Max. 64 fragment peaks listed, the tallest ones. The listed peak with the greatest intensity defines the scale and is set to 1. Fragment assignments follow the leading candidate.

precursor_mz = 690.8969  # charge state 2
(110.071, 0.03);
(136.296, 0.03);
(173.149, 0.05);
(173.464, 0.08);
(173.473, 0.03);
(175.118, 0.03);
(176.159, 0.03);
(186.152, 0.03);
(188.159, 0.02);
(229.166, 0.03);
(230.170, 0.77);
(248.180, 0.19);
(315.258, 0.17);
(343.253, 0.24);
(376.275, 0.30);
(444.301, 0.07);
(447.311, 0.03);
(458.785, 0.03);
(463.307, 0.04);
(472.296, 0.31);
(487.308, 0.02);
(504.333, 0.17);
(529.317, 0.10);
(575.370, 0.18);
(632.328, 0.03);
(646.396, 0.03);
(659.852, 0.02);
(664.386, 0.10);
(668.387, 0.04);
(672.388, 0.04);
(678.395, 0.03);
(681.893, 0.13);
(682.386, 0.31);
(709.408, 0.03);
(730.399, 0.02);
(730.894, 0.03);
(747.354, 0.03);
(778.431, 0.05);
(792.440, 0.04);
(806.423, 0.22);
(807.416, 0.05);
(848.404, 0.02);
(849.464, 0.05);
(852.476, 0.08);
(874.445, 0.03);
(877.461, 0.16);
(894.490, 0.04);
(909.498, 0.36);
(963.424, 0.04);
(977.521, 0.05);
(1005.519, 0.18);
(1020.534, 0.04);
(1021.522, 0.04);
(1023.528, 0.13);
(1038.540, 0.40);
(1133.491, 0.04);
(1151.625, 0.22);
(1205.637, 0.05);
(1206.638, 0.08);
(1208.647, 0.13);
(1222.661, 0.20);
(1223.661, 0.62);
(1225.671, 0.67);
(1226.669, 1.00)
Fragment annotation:
y1	376.275
y2	504.333
y3	575.370
y5	852.476
y6	909.498
y7	1038.540
b1	343.253
b2	472.296
b3	529.317
b5	806.423
b6	877.461
b7	1005.519
y2-NH3	487.308
y4-NH3	672.388
y7-H2O	1020.534
y7-NH3	1021.522
a1	315.258
a2	444.301
a5	778.431
a6	849.464
a7	977.521
prec-H2O^2	681.893
prec-NH3^2	682.386
whole tag	230.170
Putative peptide: [TMT6plex]-LEGYNAQK[TMT6plex] 99%
Modifications: a TMT 6/10/11-plex tag on the N-terminus and a TMT 6/10/11-plex tag on K8
Molecular formula: C56[13C]8H103N13[15N]2O18
Theoretical neutral mass: 1379.7815 Da
Precursor mass error: -1.6 ppm
Bond coverage: 6 of 7
Protein match: Putative oxysterol binding protein (CTHT_0010330, G0S0K4)
Location: 154-161
Species: Chaetomium thermophilum

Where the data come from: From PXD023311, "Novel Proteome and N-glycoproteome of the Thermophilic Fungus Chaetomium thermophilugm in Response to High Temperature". The sample originates from Thermochaetoides thermophila. Conditions of this sample: strain: CGMCC 3.17990; material: mycelium; medium: CCM medium; time: 3 days growth; temperature: 30, 50 and 55 °C mixed in one TMT set; fraction: 5. The digesting enzyme was trypsin. Acquisition details: instrument Q Exactive Plus, fragmentation HCD.